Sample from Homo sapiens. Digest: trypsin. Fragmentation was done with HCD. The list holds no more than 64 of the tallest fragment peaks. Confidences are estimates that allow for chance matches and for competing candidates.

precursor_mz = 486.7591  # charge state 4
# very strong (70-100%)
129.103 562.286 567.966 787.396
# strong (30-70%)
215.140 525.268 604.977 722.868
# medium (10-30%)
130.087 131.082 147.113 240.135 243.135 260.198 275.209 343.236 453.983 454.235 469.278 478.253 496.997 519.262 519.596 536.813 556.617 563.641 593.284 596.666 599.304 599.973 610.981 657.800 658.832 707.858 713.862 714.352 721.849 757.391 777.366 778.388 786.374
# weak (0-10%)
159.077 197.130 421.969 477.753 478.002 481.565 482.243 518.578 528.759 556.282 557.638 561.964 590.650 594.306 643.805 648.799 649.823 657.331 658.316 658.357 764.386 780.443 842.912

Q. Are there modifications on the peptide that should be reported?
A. No modification to report.

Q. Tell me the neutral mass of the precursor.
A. That works out to 1943.007 Da: (m/z − 1.00728) × 4.

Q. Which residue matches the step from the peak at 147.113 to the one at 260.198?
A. The spacing comes out at 113.085. That corresponds to leucine or isoleucine (L/I), residue mass 113.084.

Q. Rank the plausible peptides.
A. LEKEEQDRLEREELK
Reliability: 99%
Other candidates: none close

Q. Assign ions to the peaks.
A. 129.103 = y1-H2O, 130.087 = y1-NH3, 147.113 = y1, 215.140 = a2, 243.135 = b2, 260.198 = y2, 343.236 = a3, 519.262 = b12^3, 519.596 = b12^3 13C, 525.268 = y12^3, 536.813 = y8^2, 562.286 = b13^3, 567.966 = y13^3, 599.973 = b14^3, 610.981 = y14^3, 658.357 = y10^2, 713.862 = b11^2, 722.868 = y11^2, 778.388 = b12^2, 787.396 = y12^2, 842.912 = b13^2

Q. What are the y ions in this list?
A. y1, y2, y8, y10, y11, y12, y13 and y14.

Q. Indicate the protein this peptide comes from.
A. MAP7 domain-containing protein 2 (MAP7D2, Q96T17), residues 423 to 437.

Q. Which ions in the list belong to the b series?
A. b2, b11, b12, b13 and b14.

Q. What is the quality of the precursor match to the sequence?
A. The error is +5.8 ppm relative to the theoretical m/z of 486.7563.